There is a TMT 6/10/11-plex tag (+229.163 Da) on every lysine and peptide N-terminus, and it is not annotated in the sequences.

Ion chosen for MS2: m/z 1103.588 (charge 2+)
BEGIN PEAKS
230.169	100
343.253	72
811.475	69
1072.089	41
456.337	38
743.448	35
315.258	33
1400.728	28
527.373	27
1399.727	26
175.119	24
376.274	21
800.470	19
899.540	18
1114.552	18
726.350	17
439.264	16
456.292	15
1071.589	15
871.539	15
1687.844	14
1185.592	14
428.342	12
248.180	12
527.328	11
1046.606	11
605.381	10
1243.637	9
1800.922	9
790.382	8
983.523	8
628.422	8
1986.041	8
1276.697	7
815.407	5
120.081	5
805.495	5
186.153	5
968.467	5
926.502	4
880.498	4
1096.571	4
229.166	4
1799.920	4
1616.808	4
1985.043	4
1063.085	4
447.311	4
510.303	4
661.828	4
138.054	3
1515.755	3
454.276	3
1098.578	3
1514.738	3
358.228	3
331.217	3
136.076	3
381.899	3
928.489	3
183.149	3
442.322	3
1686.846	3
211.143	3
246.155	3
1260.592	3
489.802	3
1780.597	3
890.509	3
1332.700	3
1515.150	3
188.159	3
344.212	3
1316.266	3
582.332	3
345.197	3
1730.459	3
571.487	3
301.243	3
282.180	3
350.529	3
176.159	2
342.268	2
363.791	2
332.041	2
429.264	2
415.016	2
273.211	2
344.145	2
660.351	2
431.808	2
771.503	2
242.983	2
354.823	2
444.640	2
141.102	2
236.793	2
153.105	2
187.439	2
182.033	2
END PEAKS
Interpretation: LIATDGVFSM[Oxidation]DGNIAPLAR
Assignment confidence: 0.99
Modified residues: oxidation on M10
Source protein: 2-amino-3-ketobutyrate coenzyme A ligase, mitochondrial (Gcat, Q9VTN9)
Protein's organism: Drosophila melanogaster
Residues the ladder does not order: S9-M10, G12-I14, P16-L17
Fragment ions:
mz,ion
120.081,imm(F)
175.119,y1
183.149,int(PL-28)
211.143,int(PL)
230.169,cleaved tag
246.155,y2
282.180,int(IAP)
315.258,a1
343.253,b1
428.342,a2
439.264,y4-17
456.292,y4
456.337,b2
510.303,y5-17
527.328,y5
527.373,b3
628.422,b4
743.448,b5
800.470,b6
811.475,y8
871.539,a7
899.540,b7
926.502,y9
1046.606,b8
1071.589,precursor-64^2
1096.571,y11-64
1243.637,y12-64
1399.727,y14-64
1400.728,y14-64 13C
1686.846,y17-64
1799.920,y18-64

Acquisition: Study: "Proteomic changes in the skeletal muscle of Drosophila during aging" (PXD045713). organism=Drosophila melanogaster. Proteolysis: trypsin. Spectra from Orbitrap Fusion, fragmentation method HCD.